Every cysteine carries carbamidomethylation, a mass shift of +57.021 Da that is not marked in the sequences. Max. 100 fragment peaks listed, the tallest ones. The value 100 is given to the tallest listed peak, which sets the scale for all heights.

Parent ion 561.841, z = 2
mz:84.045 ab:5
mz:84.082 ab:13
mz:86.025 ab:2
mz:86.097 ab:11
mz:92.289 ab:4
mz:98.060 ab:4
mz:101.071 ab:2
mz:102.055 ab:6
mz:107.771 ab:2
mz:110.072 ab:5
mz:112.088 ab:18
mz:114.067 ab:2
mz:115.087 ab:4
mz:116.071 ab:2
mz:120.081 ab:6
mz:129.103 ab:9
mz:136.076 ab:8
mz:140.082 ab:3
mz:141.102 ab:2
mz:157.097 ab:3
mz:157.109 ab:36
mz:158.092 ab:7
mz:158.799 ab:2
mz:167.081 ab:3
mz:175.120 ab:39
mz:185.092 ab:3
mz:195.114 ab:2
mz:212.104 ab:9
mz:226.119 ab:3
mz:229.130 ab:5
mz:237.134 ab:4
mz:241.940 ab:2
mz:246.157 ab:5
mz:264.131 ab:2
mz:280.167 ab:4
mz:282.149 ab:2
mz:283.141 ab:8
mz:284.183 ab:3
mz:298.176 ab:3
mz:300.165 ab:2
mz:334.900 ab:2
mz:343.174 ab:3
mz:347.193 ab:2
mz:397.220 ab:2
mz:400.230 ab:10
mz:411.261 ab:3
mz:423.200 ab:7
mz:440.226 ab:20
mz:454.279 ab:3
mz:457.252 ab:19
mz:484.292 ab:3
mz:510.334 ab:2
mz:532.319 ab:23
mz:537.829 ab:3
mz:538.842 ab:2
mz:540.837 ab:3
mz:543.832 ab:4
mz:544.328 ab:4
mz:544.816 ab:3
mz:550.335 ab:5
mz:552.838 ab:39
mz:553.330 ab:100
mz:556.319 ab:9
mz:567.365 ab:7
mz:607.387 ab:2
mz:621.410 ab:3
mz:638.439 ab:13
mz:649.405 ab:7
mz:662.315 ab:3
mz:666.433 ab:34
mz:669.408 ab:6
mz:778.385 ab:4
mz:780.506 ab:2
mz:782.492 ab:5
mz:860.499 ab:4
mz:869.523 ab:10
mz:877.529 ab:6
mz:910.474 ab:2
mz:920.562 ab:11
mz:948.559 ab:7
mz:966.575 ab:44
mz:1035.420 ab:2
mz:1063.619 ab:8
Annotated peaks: 175.120 is y1 | 246.157 is y2 | 457.252 is y4 | 556.319 is y5 | 669.408 is y6 | 782.492 is y7 | 869.523 is y8 | 966.575 is y9 | 454.279 is b4 | 567.365 is b5 | 284.183 is b5++ | 666.433 is b6 | 877.529 is b8 | 948.559 is b9 | 157.109 is y1-H2O | 158.092 is y1-NH3 | 229.130 is y2-NH3 | 343.174 is y3-NH3 | 440.226 is y4-NH3 | 237.134 is b2-NH3 | 550.335 is b5-NH3 | 649.405 is b6-NH3 | 860.499 is b8-NH3 | 638.439 is a6 | 552.838 is precursor-H2O++ | 553.330 is precursor-NH3++ | 157.097 is PS-CO internal | 167.081 is PS-H2O internal | 185.092 is PS internal | 212.104 is PN internal | 280.167 is PSL-H2O internal | 283.141 is PNA internal | 298.176 is PSL internal | 411.261 is PSLL internal | 510.334 is PSLLV internal | 607.387 is PSLLVP internal | 86.097 is Imm-L/I | 112.088 is Imm-R-NH3
Interpretation: RPSLLVPNAR (99%)
Modified residues: none; Formula: C49H87N17O13; Intensity explained: 72%; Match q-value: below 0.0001; Taxon: Gibberella zeae; Observed mass: 1121.667 Da

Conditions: Biological source: Fusarium graminearum. Digest: trypsin. Instrument of acquisition: Q Exactive.